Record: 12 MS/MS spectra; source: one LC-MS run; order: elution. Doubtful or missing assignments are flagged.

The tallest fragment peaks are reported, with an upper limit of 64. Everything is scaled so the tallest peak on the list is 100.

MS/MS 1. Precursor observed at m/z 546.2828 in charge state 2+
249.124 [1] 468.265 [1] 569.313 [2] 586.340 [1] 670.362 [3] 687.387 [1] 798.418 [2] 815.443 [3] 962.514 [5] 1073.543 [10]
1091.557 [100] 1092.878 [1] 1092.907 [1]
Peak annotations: 1091.557 -> parent, 962.514 -> y9, 670.362 -> y6-NH3, 815.443 -> y8, 798.418 -> y8-NH3, 569.313 -> y5-NH3, 687.387 -> y6, 249.124 -> a2, 586.340 -> y5, 468.265 -> y4-NH3
Sequence: EFGATTGRPR
Conf.: 90%
Other candidates: none
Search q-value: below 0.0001
Order taken from the database: G3-A4, T6-R10

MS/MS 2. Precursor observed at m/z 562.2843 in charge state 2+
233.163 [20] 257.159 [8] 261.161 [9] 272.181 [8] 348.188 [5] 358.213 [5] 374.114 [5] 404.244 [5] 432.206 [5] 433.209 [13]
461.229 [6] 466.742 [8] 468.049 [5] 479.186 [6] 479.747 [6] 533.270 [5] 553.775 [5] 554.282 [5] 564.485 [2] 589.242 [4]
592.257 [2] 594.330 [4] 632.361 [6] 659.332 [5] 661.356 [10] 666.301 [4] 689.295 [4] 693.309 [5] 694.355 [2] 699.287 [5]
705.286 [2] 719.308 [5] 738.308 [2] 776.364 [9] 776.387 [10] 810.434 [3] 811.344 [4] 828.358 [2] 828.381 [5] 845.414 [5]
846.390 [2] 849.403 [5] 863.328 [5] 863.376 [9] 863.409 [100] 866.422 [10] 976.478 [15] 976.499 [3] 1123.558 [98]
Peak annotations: 863.409 -> y7, 233.163 -> a2, 776.387 -> y6, 661.356 -> y5, 261.161 -> b2, 479.747 -> y8-H2O++, 845.414 -> y7-H2O, 849.403 -> b7, 432.206 -> y7++, 554.282 -> parent-NH3++ M+1, 553.775 -> parent-NH3++, 348.188 -> b3, 976.499 -> y8, 592.257 -> b5, 846.390 -> y7-NH3
Sequence: FLSDEEKQK
Conf.: 99%
Other candidates: none
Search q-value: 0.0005
Order taken from the database: E6-K7, Q8-K9

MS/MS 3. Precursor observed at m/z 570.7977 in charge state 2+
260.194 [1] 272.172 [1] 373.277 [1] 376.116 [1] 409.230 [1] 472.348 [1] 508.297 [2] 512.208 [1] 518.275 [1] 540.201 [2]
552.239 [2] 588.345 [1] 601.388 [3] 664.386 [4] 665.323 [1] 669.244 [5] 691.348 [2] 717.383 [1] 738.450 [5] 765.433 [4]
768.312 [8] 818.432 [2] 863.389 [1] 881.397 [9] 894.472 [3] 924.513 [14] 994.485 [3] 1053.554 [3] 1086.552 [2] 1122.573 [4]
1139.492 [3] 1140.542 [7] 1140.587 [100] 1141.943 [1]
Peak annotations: 1140.587 -> parent, 924.513 -> y8, 881.397 -> b8, 768.312 -> b7, 669.244 -> b6, 738.450 -> y6, 601.388 -> y5, 994.485 -> b9, 1053.554 -> y9, 540.201 -> b5, 260.194 -> y2, 518.275 -> y9-H2O++, 512.208 -> a5, 472.348 -> y4, 373.277 -> y3, 863.389 -> b8-H2O
Sequence: SEGEHEVIIK
Conf.: 99%
Other candidates: none
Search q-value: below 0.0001
Order taken from the database: G3-E4

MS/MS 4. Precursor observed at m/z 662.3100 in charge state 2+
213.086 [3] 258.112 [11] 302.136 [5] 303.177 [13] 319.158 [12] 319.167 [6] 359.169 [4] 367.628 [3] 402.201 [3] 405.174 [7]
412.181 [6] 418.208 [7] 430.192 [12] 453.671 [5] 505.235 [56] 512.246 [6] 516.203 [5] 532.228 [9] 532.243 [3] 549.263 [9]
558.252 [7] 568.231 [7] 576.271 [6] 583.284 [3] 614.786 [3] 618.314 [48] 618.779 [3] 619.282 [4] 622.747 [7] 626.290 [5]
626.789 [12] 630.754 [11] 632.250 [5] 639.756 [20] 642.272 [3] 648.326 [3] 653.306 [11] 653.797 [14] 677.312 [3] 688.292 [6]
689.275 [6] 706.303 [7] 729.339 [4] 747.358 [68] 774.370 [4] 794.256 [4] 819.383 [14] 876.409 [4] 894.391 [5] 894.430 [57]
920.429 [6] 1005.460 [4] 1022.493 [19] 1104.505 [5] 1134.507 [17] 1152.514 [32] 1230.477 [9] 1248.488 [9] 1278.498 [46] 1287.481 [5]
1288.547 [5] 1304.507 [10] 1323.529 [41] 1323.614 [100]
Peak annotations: 1323.614 -> parent, 747.358 -> y6, 894.430 -> y7, 505.235 -> y4, 618.314 -> y5, 1022.493 -> y8, 1134.507 -> y9-NH3, 819.383 -> b7, 653.797 -> parent-NH3++, 303.177 -> y2, 430.192 -> b4, 626.789 -> y10++, 653.306 -> parent-H2O++, 418.208 -> y3, 405.174 -> EQF internal, 706.303 -> b6, 688.292 -> b6-H2O, 689.275 -> b6-NH3, 576.271 -> y9++, 412.181 -> b4-H2O, 302.136 -> b3, 1005.460 -> y8-NH3, 876.409 -> y7-H2O, 729.339 -> y6-H2O
Sequence: ATEQFEISDQR
Conf.: 99%
Other candidates: none
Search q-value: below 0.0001
Order taken from the database: Q10-R11

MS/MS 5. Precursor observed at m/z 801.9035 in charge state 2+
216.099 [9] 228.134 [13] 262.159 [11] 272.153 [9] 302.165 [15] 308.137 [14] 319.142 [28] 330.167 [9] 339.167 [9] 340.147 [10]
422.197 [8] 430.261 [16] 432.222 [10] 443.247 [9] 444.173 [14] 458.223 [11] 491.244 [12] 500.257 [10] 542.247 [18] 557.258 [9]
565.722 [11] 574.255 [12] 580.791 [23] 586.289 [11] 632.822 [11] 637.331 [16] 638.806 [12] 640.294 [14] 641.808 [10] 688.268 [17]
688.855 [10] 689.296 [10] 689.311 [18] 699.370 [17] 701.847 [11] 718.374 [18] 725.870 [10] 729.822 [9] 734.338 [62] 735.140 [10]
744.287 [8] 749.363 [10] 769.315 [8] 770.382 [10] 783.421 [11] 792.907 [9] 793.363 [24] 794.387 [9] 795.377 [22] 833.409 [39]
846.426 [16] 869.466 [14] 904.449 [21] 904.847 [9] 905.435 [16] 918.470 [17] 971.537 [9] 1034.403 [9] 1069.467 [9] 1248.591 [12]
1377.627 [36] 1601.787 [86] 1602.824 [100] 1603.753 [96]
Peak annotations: 734.338 -> y6, 833.409 -> y7, 580.791 -> y10++, 904.449 -> y8, 699.370 -> b6, 637.331 -> y11++, 869.466 -> b8, 701.847 -> y12++, 330.167 -> b3, 792.907 -> parent-H2O++, 443.247 -> b4
Sequence: SLEIQQAVTENQSR
Conf.: 90%
Other candidates: none
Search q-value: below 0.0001
Order taken from the database: S1-L2, T9-R14
Further peaks fit a co-eluting peptide: LNEAEMAQLNADASK [z=2] - 228.134 -> b2, 491.244 -> y5, 557.258 -> b5, 718.374 -> y7, 846.426 -> y8, 1248.591 -> y12, 1377.627 -> y13

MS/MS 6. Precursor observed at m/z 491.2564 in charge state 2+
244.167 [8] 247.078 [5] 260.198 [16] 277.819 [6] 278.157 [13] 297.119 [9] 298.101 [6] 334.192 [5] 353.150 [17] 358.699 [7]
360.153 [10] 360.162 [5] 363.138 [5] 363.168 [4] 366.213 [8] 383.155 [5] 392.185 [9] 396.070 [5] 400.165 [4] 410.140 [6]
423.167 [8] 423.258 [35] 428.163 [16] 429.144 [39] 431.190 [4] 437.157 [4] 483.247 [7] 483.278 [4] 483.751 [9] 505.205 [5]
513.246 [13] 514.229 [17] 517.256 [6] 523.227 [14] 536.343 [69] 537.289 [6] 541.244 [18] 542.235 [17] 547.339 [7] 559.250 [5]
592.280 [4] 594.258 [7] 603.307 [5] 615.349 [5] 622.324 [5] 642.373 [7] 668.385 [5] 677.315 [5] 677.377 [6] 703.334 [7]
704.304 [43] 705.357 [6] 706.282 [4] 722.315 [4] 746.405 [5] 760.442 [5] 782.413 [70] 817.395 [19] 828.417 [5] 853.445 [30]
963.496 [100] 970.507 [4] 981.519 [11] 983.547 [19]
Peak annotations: 782.413 -> y6, 536.343 -> y4, 704.304 -> b6-H2O, 429.144 -> b4-NH3, 423.258 -> y3, 853.445 -> y7, 817.395 -> b7-H2O, 541.244 -> b5-H2O, 542.235 -> b5-NH3, 260.198 -> y2, 428.163 -> b4-H2O, 297.119 -> b3-H2O, 298.101 -> b3-NH3, 559.250 -> b5, 334.192 -> y5++, 722.315 -> b6
Sequence: QADMLYLK
Conf.: 99%
Other candidates: none
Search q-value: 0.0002
Order taken from the database: L7-K8

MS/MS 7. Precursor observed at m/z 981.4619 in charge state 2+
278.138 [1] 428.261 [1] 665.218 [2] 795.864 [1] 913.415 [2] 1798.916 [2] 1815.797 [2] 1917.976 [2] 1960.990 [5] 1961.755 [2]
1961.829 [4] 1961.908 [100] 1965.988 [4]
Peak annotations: 1961.908 -> parent, 1815.797 -> b15, 913.415 -> y7
Sequence: AKEVFDEMVHIEEEEK
Conf.: 60%
Other candidates: none

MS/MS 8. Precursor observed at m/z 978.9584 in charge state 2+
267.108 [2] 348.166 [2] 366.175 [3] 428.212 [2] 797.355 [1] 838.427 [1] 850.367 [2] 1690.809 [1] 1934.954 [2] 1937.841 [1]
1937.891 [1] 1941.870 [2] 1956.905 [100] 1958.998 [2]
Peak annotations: 1956.905 -> parent, 366.175 -> b3, 267.108 -> b2, 348.166 -> b3-H2O, 850.367 -> b8, 1690.809 -> y15
Sequence: HEVPANSDPMYGELELR
Conf.: 60%
Other candidates: none

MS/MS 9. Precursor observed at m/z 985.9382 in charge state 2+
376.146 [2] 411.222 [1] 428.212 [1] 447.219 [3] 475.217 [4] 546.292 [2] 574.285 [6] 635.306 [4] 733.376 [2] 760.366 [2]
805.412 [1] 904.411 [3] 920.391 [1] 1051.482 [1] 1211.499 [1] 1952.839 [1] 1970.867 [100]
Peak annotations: 1970.867 -> parent, 574.285 -> b5, 475.217 -> b4, 635.306 -> y7, 447.219 -> a4, 904.411 -> y17++, 760.366 -> b6, 546.292 -> a5, 376.146 -> b3, 805.412 -> y9, 1051.482 -> y11, 1211.499 -> y12, 920.391 -> b7
Sequence: YPDVVWC[Carbamidomethyl]MDAVSSAAGSR
Conf.: 90%
Other candidates: none
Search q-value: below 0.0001
Order taken from the database: P2-D3, M8-D9, A10-V11, S12-R18

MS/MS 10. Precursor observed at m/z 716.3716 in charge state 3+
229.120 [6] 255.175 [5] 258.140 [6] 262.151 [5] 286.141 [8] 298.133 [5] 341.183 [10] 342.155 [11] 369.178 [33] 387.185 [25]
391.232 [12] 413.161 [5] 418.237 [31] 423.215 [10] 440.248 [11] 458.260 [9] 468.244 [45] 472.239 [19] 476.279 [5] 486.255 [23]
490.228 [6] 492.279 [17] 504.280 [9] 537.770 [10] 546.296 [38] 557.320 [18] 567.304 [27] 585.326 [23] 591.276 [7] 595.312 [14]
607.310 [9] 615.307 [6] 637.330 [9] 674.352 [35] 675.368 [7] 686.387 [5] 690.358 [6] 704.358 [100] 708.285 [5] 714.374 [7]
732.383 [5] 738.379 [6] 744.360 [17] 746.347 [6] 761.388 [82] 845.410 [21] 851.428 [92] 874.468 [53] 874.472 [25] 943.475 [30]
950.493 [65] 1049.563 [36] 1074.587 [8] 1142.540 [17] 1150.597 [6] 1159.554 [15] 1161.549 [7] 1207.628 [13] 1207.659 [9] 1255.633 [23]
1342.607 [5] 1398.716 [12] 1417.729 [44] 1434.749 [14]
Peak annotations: 761.388 -> y7, 1417.729 -> y13, 546.296 -> y5, 674.352 -> y6, 418.237 -> y4, 874.472 -> y8, 1255.633 -> b12-H2O, 845.410 -> b8, 1142.540 -> b11-H2O, 744.360 -> y7-NH3, 1074.587 -> y10, 490.228 -> FQDV internal, 262.151 -> y2
Sequence: VLAGNFQDVESILSQQGVSR
Conf.: 90%
Other candidates: none
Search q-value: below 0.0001
Order taken from the database: V1-Q7, V9-E10, S11-I12, G17-V18, S19-R20

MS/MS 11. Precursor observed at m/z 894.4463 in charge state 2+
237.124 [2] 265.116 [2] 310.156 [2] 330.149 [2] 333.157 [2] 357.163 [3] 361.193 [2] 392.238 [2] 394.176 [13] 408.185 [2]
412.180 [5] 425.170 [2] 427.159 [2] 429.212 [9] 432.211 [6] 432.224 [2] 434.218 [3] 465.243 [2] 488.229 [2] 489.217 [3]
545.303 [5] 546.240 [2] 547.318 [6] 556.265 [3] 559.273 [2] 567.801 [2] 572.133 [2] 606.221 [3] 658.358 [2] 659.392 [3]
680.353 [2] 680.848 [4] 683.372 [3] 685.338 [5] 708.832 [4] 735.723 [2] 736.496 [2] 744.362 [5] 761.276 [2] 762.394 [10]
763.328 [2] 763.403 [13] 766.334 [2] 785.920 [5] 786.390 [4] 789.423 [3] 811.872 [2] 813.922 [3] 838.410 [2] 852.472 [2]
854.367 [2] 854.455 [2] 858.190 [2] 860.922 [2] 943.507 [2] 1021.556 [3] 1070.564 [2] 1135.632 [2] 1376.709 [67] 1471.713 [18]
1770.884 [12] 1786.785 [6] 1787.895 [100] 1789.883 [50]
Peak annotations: 1787.895 -> parent, 1376.709 -> y13, 394.176 -> b3-H2O, 762.394 -> y14++, 545.303 -> y5, 412.180 -> b3, 1021.556 -> y9, 854.367 -> b8, 1135.632 -> y10, 432.224 -> y4, 680.353 -> y13-NH3++, 265.116 -> b2, 237.124 -> a2
Sequence: YTFPSGNSLYLLAEGR
Conf.: 90%
Other candidates: none
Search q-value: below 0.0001
Order taken from the database: Y1-T2, P4-G6, L9-L11, A13-R16

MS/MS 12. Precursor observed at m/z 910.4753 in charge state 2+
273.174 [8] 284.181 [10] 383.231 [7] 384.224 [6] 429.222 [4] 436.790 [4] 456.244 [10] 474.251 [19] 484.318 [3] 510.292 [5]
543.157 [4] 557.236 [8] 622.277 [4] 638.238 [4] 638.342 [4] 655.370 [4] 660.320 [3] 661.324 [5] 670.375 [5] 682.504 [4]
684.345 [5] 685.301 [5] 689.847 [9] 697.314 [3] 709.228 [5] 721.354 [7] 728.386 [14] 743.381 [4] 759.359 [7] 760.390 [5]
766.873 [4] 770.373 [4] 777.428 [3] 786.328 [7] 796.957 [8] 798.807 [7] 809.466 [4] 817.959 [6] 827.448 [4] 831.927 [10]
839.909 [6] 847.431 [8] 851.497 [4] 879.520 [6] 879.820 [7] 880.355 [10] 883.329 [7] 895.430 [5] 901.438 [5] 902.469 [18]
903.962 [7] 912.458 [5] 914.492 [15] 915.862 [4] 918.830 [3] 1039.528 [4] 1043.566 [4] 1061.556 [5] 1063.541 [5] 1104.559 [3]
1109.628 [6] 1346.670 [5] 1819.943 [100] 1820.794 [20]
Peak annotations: 474.251 -> b5, 914.492 -> y8, 728.386 -> y6, 456.244 -> b5-H2O, 1346.670 -> y12, 1061.556 -> y9, 809.466 -> y7-H2O, 827.448 -> y7, 1043.566 -> y9-H2O, 484.318 -> y4, 660.320 -> b7
Sequence: TGTLTEGVFSVDEVLPR
Conf.: 90%
Other candidates: none
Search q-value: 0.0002
Order taken from the database: T1-T5, E6-G7, D12-E13, V14-R17

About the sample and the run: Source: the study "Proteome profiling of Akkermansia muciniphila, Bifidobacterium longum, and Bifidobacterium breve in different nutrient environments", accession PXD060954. The sample material stems from Akkermansia muciniphila ATCC BAA-835. Conditions of this sample: strain: ATCC BAA-835; treatment: monoculture; medium: BHI base medium; material: cell pellet; time: 24 h. The peptides result from digestion with trypsin. Instrument used: timsTOF Pro.